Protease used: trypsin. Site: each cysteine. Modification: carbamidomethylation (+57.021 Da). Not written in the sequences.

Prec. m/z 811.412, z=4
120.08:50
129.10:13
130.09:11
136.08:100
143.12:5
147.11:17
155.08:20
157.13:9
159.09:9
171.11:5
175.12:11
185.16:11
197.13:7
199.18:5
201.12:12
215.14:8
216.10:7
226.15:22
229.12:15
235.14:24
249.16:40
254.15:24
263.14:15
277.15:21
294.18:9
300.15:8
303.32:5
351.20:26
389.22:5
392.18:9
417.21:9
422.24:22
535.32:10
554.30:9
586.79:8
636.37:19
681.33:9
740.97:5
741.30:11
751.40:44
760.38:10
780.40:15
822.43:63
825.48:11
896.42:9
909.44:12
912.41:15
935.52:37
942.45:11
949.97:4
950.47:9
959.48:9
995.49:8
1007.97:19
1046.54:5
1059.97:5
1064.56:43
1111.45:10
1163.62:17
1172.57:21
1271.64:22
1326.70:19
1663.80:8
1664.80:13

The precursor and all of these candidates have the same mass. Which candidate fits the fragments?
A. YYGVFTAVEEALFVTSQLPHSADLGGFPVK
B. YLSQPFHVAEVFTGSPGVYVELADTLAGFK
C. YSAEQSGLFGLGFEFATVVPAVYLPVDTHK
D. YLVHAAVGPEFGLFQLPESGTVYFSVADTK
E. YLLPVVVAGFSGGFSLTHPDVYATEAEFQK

B. Matched b and y fragment ions: 1 for A, 18 for B, 1 for C, 3 for D and 3 for E.

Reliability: confident, 99%
Annotation:
ion	m/z
imm F	120.08
y1-H2O	129.10
y1-NH3	130.09
imm Y	136.08
internal-VA-CO	143.12
y1	147.11
internal-PG	155.08
internal-VA	171.11
internal-TL-H2O	197.13
internal-LS	201.12
internal-TL	215.14
internal-SQ	216.10
internal-EV	229.12
internal-VY-CO	235.14
a2	249.16
internal-PGV	254.15
internal-VY	263.14
b2	277.15
y2	294.18
internal-VAE	300.15
y3	351.20
internal-LAGF	389.22
internal-YVE	392.18
internal-PGVY	417.21
y4	422.24
y5	535.32
b10++	586.79
y6	636.37
internal-PFHVAE	681.33
y7	751.40
b13++	760.38
y8	822.43
b17++	909.44
y9	935.52
b18-H2O++	949.97
b18-NH3++	950.47
y10-H2O	1046.54
y10	1064.56
y11	1163.62
b10	1172.57
b11	1271.64
b15	1663.80
b15 M+1	1664.80